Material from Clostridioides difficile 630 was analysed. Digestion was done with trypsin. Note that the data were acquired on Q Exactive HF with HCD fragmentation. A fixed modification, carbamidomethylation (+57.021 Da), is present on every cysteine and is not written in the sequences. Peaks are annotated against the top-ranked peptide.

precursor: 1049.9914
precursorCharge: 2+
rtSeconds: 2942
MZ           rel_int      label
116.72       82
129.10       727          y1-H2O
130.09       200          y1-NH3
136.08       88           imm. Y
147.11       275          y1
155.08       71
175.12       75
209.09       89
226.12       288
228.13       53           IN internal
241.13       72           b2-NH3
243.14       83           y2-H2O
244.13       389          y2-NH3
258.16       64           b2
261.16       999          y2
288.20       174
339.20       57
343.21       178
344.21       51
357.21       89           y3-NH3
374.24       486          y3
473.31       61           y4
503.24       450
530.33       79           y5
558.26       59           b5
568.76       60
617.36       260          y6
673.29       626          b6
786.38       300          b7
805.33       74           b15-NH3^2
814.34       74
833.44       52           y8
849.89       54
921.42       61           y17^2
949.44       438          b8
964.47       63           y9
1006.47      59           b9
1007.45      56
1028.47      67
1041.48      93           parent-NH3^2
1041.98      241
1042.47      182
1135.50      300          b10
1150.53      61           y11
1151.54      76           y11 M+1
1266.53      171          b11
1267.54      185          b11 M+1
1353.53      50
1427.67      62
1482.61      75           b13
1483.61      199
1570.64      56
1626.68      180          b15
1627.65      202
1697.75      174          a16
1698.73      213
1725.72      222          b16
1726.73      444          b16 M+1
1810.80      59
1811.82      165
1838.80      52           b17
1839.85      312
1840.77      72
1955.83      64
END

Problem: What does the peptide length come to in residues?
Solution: Peptide length = 19 residues.

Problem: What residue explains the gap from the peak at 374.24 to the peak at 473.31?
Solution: The gap comes to 99.07. The residue that fits is valine (V), residue mass 99.07.

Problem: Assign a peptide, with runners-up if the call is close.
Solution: TREGNDLYGEMSESGVINK
How sure: 99%
Other possibilities: none close

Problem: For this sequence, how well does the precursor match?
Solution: Taking 1049.9891 as the calculated m/z, the error equals +2.2 ppm.

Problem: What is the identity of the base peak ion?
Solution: That peak, m/z 261.16, is y2: the last 2 residues (NK), charge 1+.

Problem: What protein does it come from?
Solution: ATP synthase subunit beta (atpD, Q180W5), residues 186 to 204.

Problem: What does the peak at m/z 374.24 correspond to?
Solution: m/z 374.24 is identified as y3, representing the last 3 residues (INK), charge 1+.